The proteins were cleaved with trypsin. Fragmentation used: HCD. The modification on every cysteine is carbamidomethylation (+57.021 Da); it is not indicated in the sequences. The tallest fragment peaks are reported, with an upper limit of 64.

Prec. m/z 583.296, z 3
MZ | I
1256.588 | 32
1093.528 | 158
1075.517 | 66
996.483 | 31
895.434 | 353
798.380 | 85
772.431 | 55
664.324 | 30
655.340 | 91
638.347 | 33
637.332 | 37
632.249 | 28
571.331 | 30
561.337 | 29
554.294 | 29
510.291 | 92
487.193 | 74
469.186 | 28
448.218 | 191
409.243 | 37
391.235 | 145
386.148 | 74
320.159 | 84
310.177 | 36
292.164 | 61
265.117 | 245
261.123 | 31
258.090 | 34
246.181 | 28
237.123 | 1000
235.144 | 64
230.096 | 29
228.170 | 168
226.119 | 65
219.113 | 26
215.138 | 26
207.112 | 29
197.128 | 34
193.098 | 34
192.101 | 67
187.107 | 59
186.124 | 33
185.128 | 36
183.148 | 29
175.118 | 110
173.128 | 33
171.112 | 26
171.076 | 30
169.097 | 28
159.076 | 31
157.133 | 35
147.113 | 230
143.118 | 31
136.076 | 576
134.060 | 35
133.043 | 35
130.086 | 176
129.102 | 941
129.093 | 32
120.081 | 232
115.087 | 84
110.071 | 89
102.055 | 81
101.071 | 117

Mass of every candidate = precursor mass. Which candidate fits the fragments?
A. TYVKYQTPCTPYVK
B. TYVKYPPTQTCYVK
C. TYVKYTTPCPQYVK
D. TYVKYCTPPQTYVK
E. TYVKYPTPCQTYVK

TYVKYPTPCQTYVK, listed as E.

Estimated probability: 99%
Labelled peaks:
Q immonium: 101.07
y1-H2O: 129.10
y1-NH3: 130.09
C(cam) immonium: 133.04
Y immonium: 136.08
y1: 147.11
y2-H2O: 228.17
PC-CO internal: 230.10
a2: 237.12
y2: 246.18
PC internal: 258.09
YP internal: 261.12
b2: 265.12
KY internal: 292.16
PCQ internal: 386.15
y3-H2O: 391.24
y3: 409.24
y7++: 448.22
TPCQ internal: 487.19
y4: 510.29
YVKY internal: 554.29
b5-H2O: 637.33
y5: 638.35
b5: 655.34
y6: 798.38
y7: 895.43
y8: 996.48
y9-H2O: 1075.52
y9: 1093.53
y10: 1256.59